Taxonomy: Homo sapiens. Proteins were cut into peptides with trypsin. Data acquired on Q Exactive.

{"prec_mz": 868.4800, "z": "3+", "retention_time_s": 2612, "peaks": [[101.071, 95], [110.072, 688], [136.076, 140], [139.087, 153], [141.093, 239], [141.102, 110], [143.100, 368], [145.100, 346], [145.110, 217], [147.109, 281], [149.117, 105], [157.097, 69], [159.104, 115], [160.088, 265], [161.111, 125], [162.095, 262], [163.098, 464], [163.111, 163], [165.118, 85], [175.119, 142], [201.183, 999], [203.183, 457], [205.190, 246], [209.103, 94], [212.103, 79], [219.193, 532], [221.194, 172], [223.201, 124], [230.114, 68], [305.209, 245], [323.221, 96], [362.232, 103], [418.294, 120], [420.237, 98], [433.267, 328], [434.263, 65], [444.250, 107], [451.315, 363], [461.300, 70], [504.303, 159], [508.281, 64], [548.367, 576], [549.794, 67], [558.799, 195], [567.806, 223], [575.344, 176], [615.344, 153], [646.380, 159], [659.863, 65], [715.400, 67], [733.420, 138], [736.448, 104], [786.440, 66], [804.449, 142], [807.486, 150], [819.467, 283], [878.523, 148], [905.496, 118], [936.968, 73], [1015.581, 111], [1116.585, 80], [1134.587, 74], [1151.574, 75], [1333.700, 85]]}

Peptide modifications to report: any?
Yep: an iTRAQ 8-plex tag on the N-terminus and an iTRAQ 8-plex tag on K21.

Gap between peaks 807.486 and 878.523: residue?
It works out to 71.037, which fits alanine (A) (residue mass 71.037).

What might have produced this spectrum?
[iTRAQ8plex]-QAAASATQTIAAAQHAASTPK[iTRAQ8plex]
Certainty: 0.99

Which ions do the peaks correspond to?
451.315 [y1] | 548.367 [y2] | 736.448 [y4] | 807.486 [y5] | 878.523 [y6] | 1015.581 [y7] | 433.267 [b1] | 504.303 [b2] | 575.344 [b3] | 646.380 [b4] | 804.449 [b6] | 905.496 [b7] | 715.400 [b5-H2O] | 786.440 [b6-H2O] | 1116.585 [b9-H2O] | 212.103 [internal AAS-H2O] | 230.114 [internal AAS] | 101.071 [Q immonium] | 110.072 [H immonium] | 305.209 [tag ion]

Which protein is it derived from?
Talin-1 (TLN1, Q9Y490), residues 923 to 943.

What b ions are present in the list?
b1, b2, b3, b4, b6 and b7.

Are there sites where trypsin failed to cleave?
None present.

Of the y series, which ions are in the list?
y1, y2, y4, y5, y6 and y7.